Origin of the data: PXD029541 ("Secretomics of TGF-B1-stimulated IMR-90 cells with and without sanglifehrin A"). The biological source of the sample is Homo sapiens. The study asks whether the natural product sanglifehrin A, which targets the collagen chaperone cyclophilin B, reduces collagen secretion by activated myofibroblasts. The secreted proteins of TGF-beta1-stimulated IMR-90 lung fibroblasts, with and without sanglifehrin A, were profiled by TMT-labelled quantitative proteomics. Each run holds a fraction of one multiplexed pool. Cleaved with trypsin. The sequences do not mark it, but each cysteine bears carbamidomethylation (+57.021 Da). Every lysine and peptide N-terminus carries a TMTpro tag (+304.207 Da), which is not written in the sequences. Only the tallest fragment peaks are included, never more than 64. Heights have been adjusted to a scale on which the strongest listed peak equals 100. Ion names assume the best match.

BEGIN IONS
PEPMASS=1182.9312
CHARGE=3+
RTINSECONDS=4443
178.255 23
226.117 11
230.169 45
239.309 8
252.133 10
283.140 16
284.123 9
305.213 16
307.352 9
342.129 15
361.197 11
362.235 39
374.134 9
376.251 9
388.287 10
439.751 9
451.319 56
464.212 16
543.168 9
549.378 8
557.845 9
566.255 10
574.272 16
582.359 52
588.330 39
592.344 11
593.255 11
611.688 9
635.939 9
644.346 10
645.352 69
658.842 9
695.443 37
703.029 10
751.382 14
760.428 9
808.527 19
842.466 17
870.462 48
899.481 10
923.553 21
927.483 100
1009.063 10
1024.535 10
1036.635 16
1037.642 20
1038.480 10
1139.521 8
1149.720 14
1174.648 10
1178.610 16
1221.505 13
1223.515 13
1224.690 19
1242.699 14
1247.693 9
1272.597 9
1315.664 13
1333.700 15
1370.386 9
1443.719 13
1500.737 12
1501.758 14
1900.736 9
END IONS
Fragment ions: 451.32 y1, 582.36 y2, 695.44 y3, 808.53 y4, 923.55 y5, 1036.64 y6, 1149.72 y7, 362.24 b1, 588.33 b3, 645.35 b4, 870.46 b6, 927.48 b7, 1024.54 b8, 1178.61 b10, 1315.66 b11, 1443.72 b12, 1500.74 b13, 842.47 a6, 226.12 PQ internal, 252.13 GPP internal, 283.14 GPQ internal, 284.12 PEG internal, 342.13 PDE internal, 566.26 PEGPQG internal, 574.27 PPGHQG internal, 305.21 tag ion, 1037.64 y6 isotope
Top candidate: GPEGPQGPPGHQGPP[Oxidation]GPDECEILDIIMK, good; else GPEGPQGPPGHQGP[Oxidation]PGPDECEILDIIMK, speculative; else GPEGPQGPPGHQGPPGP[Oxidation]DECEILDIIMK, speculative
Positional isomers that this scan does not fully resolve.
PTMs: oxidation on P15
Formula: C142[13C]14H246N36[15N]4O49S2
Bonds covered: 17 of 27
Source protein: Collagen alpha-1(VI) chain (COL6A1, P12109)
Position in protein: 575-602
Organism: Homo sapiens
Precursor neutral mass: 3545.772 Da
Stretches of unproven order: P2-E3, P5-Q6, P9-G10, P14-E21